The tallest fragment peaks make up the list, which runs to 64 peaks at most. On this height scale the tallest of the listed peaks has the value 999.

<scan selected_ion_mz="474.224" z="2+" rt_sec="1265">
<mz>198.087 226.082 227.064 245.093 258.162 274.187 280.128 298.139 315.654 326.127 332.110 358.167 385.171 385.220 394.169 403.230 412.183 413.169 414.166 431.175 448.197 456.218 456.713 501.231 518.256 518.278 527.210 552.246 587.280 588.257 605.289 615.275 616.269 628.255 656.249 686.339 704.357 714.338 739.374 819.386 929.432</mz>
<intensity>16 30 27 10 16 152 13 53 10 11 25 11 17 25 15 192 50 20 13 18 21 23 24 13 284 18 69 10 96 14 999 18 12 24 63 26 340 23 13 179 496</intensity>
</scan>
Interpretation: QDVSDEVR - 0.99
Chemical formula: C37H62N12O17
Backbone bonds with an ion: 6 of 7
Organism: Caulobacter vibrioides
Specificity: one end was not made by the enzyme
Order not shown by the fragments: V7-R8
Labelled peaks: 274.187 is y2 +VR, 403.230 is y3 +E, 518.256 is y4 +D, 605.289 is y5 +S, 704.357 is y6 +V, 819.386 is y7 +D, 385.220 is y3-H2O, 501.231 is y4-NH3, 587.280 is y5-H2O, 588.257 is y5-NH3, 226.082 is b2-H2O, 227.064 is b2-NH3, 412.183 is b4-H2O, 413.169 is b4-NH3, 527.210 is b5-H2O, 656.249 is b6-H2O, 332.110 is internal SDE, 431.175 is internal VSDE

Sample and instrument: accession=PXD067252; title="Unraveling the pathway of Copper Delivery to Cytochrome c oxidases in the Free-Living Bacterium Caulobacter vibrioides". The sample is from Caulobacter vibrioides NA1000. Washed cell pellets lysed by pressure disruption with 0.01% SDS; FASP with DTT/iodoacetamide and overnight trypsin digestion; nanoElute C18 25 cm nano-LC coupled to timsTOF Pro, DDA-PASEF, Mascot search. Experimental condition: strain: NA1000; material: whole cells. Digestion: trypsin. These spectra were measured on timsTOF Pro.